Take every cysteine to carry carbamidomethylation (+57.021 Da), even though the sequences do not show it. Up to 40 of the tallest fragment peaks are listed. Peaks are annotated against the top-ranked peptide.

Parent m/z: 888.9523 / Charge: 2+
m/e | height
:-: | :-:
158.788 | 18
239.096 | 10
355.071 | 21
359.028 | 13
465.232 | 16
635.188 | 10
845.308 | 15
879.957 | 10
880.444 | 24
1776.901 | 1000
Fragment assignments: 465.23 y5 | 879.96 p-H2O²⁺ | 880.44 p-NH3²⁺ | 1776.90 p
Rank 1: KLQEQLEKAEDGSSSK, 60%
Observed mass: 1775.890 Da

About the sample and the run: Sample: Homo sapiens. Conditions of this sample: strain: HCT116; material: cells; treatment: DSP crosslinking; extract: immunoprecipitation, on-bead tryptic digest. The protein sample was treated with trypsin for digestion. Recorded on Q Exactive Plus. Charge deconvolution was applied to those fragments whose charge was readable.